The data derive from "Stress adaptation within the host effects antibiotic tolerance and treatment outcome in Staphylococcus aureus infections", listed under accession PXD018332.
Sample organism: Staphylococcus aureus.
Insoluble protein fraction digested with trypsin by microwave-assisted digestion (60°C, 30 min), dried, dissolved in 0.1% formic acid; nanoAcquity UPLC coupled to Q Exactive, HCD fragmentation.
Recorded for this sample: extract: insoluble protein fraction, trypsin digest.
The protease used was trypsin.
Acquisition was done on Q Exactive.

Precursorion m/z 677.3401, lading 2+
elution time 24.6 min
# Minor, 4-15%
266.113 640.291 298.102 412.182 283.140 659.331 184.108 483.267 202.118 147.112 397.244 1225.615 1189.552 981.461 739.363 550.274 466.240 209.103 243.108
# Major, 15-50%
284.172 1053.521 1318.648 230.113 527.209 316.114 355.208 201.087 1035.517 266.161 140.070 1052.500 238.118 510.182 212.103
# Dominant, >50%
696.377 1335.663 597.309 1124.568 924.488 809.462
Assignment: QTAEDIVNQAHK (prob. 99%)
Modified residues: none; Chemical formula: C56H92N18O21; Intensity explained: 77%; Cleavages seen: 11 of 11; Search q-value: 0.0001; Order not shown by the fragments: none
Ions assigned:
696.377  y6
597.309  y5
1124.568  y10
924.488  y8
809.462  y7
284.172  y2
1053.521  y9
230.113  b2
527.209  b5-18
316.114  internal AED
355.208  y3
201.087  internal AE
1035.517  y9-18
266.161  y2-18
1052.500  b10-18
212.103  b2-18
640.291  b6-18
298.102  internal AED-18
412.182  b4-18
283.140  b3-18
483.267  y4
202.118  a2
147.112  y1
1225.615  y11
1189.552  b11-18
981.461  b9-18
739.363  b7-18
466.240  y4-17
209.103  internal AH
243.108  internal NQ